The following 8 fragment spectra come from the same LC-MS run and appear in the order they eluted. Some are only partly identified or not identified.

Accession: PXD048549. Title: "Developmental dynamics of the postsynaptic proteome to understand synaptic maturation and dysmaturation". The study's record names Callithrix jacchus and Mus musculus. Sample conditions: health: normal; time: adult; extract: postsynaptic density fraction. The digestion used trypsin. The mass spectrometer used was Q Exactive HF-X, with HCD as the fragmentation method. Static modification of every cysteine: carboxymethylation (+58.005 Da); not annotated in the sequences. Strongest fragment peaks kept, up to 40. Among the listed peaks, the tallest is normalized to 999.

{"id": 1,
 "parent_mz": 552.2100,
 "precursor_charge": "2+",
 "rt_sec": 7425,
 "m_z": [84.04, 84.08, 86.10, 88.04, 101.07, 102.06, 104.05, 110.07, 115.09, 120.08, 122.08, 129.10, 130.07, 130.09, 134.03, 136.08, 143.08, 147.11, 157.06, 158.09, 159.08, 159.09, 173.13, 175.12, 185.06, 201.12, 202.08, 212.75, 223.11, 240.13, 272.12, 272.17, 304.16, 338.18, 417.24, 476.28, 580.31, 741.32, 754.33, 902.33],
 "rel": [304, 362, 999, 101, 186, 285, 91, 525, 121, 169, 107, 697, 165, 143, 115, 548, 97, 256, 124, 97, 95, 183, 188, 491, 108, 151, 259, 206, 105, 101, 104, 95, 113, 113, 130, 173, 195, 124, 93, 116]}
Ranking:
1) SNCCYLER - confident
Fragment annotation: immonium E-H2O = 84.04 | immonium L/I = 86.10 | immonium E = 102.06 | immonium Y = 136.08 | y1-NH3 = 158.09 | y1 = 175.12 | b2-NH3 = 185.06 | b2 = 202.08 | y2 = 304.16 | y3 = 417.24 | y4 = 580.31 | y5 = 741.32 | y6 = 902.33

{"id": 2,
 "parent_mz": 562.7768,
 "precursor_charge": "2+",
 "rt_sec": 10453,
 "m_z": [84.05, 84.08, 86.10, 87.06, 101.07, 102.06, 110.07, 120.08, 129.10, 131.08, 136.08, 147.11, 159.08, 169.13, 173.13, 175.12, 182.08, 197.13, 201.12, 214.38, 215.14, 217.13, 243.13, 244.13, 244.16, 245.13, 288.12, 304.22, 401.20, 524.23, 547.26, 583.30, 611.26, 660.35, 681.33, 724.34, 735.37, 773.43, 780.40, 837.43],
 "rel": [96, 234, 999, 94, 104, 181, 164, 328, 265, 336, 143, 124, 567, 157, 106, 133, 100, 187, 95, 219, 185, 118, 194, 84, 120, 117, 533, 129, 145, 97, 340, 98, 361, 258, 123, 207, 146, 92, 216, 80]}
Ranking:
1) SAELLSAM[Oxidation]MR - tentative
2) SAELLSAMM[Oxidation]R - tentative
Same sequence; the site is what is uncertain.
Fragment annotation (best match): immonium E-H2O = 84.05 | immonium L/I = 86.10 | immonium E = 102.06 | a2 = 131.08 | b2 = 159.08 | internal-LS-CO = 173.13 | y1 = 175.12 | internal-LS = 201.12 | internal-EL-CO = 215.14 | internal-EL = 243.13 | b3 = 288.12 | b4 = 401.20 | y4 = 524.23 | y5-CH4SO = 547.26 | b6-H2O = 583.30 | y5 = 611.26 | y6 = 724.34 | y7-CH4SO = 773.43 | y7 = 837.43

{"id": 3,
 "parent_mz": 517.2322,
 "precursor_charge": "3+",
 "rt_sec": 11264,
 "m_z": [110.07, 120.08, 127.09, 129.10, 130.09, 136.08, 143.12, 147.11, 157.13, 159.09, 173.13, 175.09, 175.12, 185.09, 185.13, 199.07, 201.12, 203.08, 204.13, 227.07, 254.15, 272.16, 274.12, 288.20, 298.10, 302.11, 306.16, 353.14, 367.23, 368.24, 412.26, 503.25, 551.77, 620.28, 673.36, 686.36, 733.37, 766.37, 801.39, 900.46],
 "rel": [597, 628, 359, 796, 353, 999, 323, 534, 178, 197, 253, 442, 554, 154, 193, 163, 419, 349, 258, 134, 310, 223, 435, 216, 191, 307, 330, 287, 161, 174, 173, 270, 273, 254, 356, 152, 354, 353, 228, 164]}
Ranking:
1) EDAMAMVDHCLKK with an M+1 precursor - fairly confident
Fragment annotation: immonium H = 110.07 | y1-H2O = 129.10 | y1-NH3 = 130.09 | y1 = 147.11 | b2-H2O = 227.07 | b3-H2O = 298.10 | y9++ = 551.77 | y5 = 686.36 | y6 = 801.39 | y7 = 900.46

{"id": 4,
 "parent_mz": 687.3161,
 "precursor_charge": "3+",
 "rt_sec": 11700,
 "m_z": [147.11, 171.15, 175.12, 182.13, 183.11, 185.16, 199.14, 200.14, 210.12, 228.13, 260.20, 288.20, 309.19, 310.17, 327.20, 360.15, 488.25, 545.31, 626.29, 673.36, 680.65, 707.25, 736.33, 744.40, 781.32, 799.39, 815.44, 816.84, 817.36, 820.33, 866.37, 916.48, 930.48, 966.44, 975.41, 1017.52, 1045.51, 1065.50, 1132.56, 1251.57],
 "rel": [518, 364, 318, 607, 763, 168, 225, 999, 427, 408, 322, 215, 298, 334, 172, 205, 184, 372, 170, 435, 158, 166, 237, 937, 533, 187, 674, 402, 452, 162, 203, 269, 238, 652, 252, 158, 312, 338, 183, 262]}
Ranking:
1) QVVVCGYGEVGKGCCAALK with an M+2 precursor - confident
Fragment annotation: y1 = 147.11 | internal-VV-CO = 171.15 | internal-VV = 199.14 | a2 = 200.14 | b2-H2O = 210.12 | b2 = 228.13 | y2 = 260.20 | b3-H2O = 309.19 | b3-NH3 = 310.17 | b3 = 327.20 | y12++ = 626.29 | prec-H2O+++ = 680.65 | y14++ = 736.33 | y7 = 781.32 | y15++ = 816.84 | b15-NH3++ = 820.33 | y16++ = 866.37 | y9 = 966.44 | y10 = 1065.50 | y12 = 1251.57

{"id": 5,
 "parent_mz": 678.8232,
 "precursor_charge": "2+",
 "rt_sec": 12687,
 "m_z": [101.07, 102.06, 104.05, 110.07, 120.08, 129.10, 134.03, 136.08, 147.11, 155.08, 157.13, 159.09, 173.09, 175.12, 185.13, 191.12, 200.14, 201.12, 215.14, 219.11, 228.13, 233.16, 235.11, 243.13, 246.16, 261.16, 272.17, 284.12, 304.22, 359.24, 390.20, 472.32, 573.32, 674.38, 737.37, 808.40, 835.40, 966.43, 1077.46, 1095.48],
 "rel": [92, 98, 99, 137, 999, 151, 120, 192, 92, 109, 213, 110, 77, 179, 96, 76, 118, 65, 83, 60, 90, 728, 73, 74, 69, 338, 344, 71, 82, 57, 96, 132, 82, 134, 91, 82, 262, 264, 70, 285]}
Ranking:
1) FLEMCSDLLAR with an M+1 precursor - confident
Fragment annotation: immonium E = 102.06 | immonium M = 104.05 | immonium F = 120.08 | internal-LA-CO = 157.13 | y1 = 175.12 | internal-LA = 185.13 | internal-LE-CO = 215.14 | a2 = 233.16 | internal-LE = 243.13 | y2 = 246.16 | b2 = 261.16 | y3 = 359.24 | b3 = 390.20 | y4 = 472.32 | y6 = 674.38 | y7 = 835.40 | y8 = 966.43 | y9-H2O = 1077.46 | y9 = 1095.48

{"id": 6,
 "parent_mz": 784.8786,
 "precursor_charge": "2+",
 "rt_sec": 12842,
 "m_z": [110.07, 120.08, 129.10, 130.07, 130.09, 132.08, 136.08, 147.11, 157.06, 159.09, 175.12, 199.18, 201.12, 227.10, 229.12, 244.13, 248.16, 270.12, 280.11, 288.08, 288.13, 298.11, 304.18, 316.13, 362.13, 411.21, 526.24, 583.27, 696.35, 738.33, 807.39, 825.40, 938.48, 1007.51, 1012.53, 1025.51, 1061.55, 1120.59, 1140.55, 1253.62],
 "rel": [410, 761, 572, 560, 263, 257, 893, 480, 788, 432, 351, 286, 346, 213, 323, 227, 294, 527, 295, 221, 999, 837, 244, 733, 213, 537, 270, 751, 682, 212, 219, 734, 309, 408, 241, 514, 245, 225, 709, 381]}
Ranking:
1) EWLDSIELGDYTK - confident
Fragment annotation: y1-H2O = 129.10 | y1-NH3 = 130.09 | immonium Y = 136.08 | y1 = 147.11 | immonium W = 159.09 | internal-SI = 201.12 | internal-LD = 229.12 | y2 = 248.16 | a2 = 288.13 | b2-H2O = 298.11 | b2 = 316.13 | y4 = 526.24 | y5 = 583.27 | y6 = 696.35 | y7-H2O = 807.39 | y7 = 825.40 | y8 = 938.48 | y9-H2O = 1007.51 | y9 = 1025.51 | y10 = 1140.55 | y11 = 1253.62

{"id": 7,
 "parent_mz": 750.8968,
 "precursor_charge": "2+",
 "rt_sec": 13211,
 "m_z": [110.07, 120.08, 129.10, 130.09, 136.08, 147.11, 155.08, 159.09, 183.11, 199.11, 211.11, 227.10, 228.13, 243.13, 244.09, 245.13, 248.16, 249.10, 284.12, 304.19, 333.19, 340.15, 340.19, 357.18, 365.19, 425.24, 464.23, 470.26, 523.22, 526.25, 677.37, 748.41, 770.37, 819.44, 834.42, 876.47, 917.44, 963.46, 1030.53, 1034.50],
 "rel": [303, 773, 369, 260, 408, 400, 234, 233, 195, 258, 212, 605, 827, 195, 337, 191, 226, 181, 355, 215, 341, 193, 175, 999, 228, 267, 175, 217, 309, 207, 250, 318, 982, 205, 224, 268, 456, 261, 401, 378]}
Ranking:
1) LNEILFPFYDTK with an M+1 precursor - confident
Fragment annotation: immonium F = 120.08 | y1-H2O = 129.10 | y1-NH3 = 130.09 | immonium Y = 136.08 | y1 = 147.11 | b2-NH3 = 211.11 | b2 = 228.13 | internal-EI = 243.13 | internal-NE = 244.09 | internal-FP = 245.13 | y2 = 248.16 | b3-NH3 = 340.15 | b3 = 357.18 | b4 = 470.26 | internal-PFYD = 523.22 | y4 = 526.25 | y6 = 770.37 | y7 = 917.44 | y8 = 1030.53

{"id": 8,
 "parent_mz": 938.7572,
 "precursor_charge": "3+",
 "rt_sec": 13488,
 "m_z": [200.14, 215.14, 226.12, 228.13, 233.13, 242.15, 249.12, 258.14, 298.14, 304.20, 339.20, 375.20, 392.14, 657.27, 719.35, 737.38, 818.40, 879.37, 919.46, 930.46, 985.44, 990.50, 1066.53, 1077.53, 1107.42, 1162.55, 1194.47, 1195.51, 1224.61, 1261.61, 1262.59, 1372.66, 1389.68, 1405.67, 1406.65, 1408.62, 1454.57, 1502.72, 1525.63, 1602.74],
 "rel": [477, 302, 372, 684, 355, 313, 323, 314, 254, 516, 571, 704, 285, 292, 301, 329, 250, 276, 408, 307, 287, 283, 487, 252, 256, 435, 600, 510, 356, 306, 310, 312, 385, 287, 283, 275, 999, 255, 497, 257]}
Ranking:
1) SATASDAAPLQYLAPYSGCSMGEYFR - tentative
Fragment annotation: b8-H2O = 657.27 | y9 = 1107.42 | y10 = 1194.47 | y12 = 1454.57 | y13 = 1525.63